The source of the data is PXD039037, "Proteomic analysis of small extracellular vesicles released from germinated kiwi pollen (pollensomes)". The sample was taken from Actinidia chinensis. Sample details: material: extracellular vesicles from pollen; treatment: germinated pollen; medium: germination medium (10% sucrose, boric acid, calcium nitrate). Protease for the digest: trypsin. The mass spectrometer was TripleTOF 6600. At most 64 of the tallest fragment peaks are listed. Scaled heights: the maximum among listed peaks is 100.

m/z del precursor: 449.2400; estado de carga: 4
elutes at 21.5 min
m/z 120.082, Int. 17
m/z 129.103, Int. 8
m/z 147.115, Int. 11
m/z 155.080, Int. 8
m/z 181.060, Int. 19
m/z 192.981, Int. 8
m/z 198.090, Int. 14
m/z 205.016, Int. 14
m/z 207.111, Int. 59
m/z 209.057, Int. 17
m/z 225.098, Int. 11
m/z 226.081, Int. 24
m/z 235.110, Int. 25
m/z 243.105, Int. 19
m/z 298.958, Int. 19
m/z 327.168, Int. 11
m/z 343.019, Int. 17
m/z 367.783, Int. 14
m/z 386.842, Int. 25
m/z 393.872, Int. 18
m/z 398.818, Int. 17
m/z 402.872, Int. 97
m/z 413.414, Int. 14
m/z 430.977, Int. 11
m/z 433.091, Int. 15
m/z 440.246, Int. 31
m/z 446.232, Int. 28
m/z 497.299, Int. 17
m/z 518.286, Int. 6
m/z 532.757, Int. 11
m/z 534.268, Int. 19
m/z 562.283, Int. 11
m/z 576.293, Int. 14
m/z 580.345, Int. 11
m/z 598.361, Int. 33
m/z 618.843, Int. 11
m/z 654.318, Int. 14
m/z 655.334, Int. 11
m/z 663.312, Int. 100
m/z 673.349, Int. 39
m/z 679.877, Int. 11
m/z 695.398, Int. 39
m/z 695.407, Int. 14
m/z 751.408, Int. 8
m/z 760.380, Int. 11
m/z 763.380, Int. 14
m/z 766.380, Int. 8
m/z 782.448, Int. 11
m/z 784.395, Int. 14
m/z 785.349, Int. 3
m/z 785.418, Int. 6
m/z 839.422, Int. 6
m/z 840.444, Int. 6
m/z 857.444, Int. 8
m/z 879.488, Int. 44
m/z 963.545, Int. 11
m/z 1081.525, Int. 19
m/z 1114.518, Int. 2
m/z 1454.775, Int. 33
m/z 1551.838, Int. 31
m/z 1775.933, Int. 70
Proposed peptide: QNPPPHMLPSPPKPEK
Certainty: very strong
Modifications: none
Calculated mass: 1792.9294 Da
Share of listed intensity explained: 30%
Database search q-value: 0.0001
Protein: Clathrin light chain (CEY00_Acc19001, A0A2R6QC74)
Taxon: Actinidia chinensis
Precursor neutral mass: 1792.931 Da
Ion assignments: y1 = 147.115, y5 = 598.361, y6 = 695.407, y7 = 782.448, y8 = 879.488, y8++ = 440.246, y13 = 1454.775, y14 = 1551.838, b2 = 243.105, b5 = 534.268, y1-H2O = 129.103, y5-H2O = 580.345, b2-H2O = 225.098, b2-NH3 = 226.081, b7-NH3 = 785.349, b10-H2O = 1081.525, internal-PPHML = 576.293, internal-PPPHML = 673.349